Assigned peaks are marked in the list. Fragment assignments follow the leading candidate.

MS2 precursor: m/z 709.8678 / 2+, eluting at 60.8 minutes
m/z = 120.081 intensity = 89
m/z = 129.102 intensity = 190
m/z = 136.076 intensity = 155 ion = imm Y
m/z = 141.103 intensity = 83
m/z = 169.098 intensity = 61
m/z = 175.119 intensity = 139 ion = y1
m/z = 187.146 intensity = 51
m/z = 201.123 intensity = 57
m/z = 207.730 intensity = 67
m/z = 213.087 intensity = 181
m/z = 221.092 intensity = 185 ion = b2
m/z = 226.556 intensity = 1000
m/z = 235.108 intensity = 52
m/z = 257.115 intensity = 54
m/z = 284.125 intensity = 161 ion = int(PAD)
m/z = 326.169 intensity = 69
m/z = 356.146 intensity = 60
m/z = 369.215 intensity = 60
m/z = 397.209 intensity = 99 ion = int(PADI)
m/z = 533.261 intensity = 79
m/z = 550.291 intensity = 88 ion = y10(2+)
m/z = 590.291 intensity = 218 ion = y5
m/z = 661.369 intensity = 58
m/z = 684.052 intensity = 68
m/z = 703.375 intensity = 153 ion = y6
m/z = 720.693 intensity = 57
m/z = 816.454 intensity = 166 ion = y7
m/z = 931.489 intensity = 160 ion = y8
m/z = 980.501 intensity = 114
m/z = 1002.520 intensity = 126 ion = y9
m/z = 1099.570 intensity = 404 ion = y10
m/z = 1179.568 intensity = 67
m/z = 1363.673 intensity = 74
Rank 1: YGVPADIIAQTDR
Conf.: 99%
Could also be: none
Modified residues: none | Calculated mass: 1417.7201 Da | Precursor error: +0.6 ppm | Bond coverage: 8 of 12 | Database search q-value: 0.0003 | Source protein: Fatty acid synthase subunit alpha (FOMPIDRAFT_96274, S8EEG1) | Order not shown by the fragments: Y1-G2, A9-D12

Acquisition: Organism(s): Fomitopsis pinicola. The proteins were cleaved with trypsin. Mass spectrometer: Orbitrap Exploris 480.